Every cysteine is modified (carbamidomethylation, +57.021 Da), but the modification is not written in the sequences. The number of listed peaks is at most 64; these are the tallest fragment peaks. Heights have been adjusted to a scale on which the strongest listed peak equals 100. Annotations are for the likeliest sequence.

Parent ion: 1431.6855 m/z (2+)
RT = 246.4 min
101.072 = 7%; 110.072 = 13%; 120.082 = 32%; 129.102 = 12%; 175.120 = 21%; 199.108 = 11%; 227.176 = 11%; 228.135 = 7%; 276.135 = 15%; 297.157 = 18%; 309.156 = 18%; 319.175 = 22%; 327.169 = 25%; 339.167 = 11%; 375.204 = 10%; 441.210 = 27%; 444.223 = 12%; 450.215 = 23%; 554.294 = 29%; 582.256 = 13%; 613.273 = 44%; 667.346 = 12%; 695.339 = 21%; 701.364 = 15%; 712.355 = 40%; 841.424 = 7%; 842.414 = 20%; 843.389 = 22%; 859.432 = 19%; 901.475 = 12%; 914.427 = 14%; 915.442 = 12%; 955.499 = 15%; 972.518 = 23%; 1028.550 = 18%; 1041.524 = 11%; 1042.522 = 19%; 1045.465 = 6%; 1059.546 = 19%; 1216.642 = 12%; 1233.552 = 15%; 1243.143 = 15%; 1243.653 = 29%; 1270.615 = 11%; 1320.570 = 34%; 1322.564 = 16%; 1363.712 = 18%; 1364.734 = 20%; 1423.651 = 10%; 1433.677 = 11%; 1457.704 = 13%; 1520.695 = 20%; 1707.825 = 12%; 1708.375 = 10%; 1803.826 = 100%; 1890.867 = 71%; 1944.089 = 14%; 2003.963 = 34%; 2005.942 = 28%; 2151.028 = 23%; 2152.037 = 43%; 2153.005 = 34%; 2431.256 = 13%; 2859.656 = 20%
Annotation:
y1 175.120
y3 319.175
y4 450.215
y5 613.273
y7 843.389
y8 914.427
y9 1045.465
y11 1233.552
y12 1320.570
y13 1433.677
y14 1520.695
y16 1803.826
y17 1890.867
y18 2003.963
b8 859.432
b9 972.518
b10 1059.546
b20 2151.028
b4-H2O 339.167
b6-NH3 582.256
b7-NH3 695.339
b8-H2O 841.424
b8-NH3 842.414
b9-NH3 955.499
b10-NH3 1042.522
a3 228.135
internal-PT 199.108
internal-PTQ-H2O 309.156
internal-PTQ 327.169
internal-NLF 375.204
internal-PTQN 441.210
internal-PTQNL 554.294
internal-PTQNLF 701.364
immonium Q 101.072
immonium F 120.082
b20 iso1 2152.037
Peptide call: ASPTQNLFLSPWSISSTMAMVYMGSR (0.99)
Mods: none | Formula: C126H196N32O38S3 | Mass error: +0.5 ppm | Matched intensity: 65% | Bond coverage: 15 of 25 | Organism: Homo sapiens | Neutral mass: 2861.356 Da | Stretches of unproven order: A1-F8, P11-W12, S16-T17, G24-S25

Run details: The sample was prepared from Homo sapiens. The sample: material: cells; extract: HLA class I bound peptides (immunoprecipitation); fraction: SCX fraction 3. Fragmentation technique: HCD.